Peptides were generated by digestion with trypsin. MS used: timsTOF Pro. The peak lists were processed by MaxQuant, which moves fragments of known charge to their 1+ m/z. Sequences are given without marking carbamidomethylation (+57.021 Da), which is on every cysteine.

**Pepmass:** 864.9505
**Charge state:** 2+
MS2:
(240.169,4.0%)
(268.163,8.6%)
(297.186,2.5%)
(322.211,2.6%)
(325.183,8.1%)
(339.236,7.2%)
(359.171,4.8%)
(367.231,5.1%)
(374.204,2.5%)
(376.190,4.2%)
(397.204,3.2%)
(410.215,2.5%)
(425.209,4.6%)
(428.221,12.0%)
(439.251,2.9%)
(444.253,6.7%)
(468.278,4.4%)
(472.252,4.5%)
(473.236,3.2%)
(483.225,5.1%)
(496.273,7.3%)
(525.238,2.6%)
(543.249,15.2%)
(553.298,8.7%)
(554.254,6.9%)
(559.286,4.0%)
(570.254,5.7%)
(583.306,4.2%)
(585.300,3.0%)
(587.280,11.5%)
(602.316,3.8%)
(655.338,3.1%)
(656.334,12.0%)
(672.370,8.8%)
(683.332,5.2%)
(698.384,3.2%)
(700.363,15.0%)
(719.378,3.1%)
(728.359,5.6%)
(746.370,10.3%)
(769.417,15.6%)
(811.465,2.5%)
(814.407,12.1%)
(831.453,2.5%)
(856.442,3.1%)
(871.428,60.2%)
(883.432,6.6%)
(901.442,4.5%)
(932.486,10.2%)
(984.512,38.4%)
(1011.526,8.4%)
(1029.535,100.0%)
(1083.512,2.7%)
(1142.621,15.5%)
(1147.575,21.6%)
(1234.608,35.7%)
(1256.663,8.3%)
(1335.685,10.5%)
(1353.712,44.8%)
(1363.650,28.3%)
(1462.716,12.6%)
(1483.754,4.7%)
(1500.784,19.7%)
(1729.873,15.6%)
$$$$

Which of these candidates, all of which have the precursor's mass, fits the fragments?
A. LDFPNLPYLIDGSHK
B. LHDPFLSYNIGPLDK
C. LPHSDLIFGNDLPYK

The answer is LDFPNLPYLIDGSHK, option A.

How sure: 99%
Matched peaks: 1029.535 = y9, 1353.712 = y12, 1500.784 = y13, 769.417 = y7, 1142.621 = y10, 543.249 = y5, 700.363 = b6, 656.334 = y6, 428.221 = y4, 587.280 = b5, 1335.685 = y12-18, 932.486 = y8, 672.370 = a6, 1011.526 = y9-18, 1256.663 = y11, 570.254 = b5-17, 683.332 = b6-17, 359.171 = FPN internal, 1483.754 = y13-17, 472.252 = FPNL internal, 376.190 = b3, 559.286 = a5, 602.316 = PYLID internal, 473.236 = b4, 698.384 = PNLPYL internal, 856.442 = p-17^2, 585.300 = PNLPY internal, 525.238 = y5-18, 374.204 = LPY internal, 410.215 = y4-18